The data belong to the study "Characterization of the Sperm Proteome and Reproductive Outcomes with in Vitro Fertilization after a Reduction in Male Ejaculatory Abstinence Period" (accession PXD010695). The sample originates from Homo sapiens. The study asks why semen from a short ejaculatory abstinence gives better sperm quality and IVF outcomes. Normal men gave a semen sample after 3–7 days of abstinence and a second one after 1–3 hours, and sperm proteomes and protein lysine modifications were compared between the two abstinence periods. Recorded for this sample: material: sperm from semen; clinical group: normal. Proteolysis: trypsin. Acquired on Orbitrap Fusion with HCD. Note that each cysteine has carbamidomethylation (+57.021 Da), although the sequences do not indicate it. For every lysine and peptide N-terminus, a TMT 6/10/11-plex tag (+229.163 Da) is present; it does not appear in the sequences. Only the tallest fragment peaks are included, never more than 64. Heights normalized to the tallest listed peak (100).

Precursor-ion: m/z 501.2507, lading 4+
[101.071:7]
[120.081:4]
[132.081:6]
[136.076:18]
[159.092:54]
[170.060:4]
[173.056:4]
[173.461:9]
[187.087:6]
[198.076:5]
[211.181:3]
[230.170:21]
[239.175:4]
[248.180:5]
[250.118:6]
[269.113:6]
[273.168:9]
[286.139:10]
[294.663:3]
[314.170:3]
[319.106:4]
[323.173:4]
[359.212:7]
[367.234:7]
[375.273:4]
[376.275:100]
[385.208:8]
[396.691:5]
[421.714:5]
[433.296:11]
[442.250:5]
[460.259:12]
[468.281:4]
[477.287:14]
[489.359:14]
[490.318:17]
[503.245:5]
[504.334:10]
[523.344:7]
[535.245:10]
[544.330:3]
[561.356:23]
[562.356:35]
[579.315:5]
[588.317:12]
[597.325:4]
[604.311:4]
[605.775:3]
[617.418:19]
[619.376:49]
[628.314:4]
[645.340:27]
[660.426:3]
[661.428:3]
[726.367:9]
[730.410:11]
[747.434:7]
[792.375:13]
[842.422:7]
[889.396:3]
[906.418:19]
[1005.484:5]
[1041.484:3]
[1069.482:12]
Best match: ETQGM[+15.9949]NYWQGWK 99%
Elemental formula: C85[13C]8H134N20[15N]2O25S | Calculated mass: 2000.9820 Da | Precursor error: -4.2 ppm | Cleavages seen: 11 of 11 | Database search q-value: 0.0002 | Order taken from the database: none
Annotation:
* 101.071 = imm Q
* 136.076 = imm Y
* 159.092 = imm W
* 230.170 = cleaved tag
* 273.168 = y(2)-NH3++
* 319.106 = internal GM[+15.9949]N
* 359.212 = b(1)
* 376.275 = y(1)
* 442.250 = b(2)-H2O
* 460.259 = b(2)
* 562.356 = y(2)
* 588.317 = b(3)
* 619.376 = y(3)
* 628.314 = b(4)-NH3
* 645.340 = b(4)
* 730.410 = y(4)-NH3
* 747.434 = y(4)
* 792.375 = b(5)
* 842.422 = b(6)-CH4SO
* 889.396 = b(6)-NH3
* 906.418 = b(6)
* 1005.484 = b(7)-CH4SO
* 1041.484 = a(7)
* 1069.482 = b(7)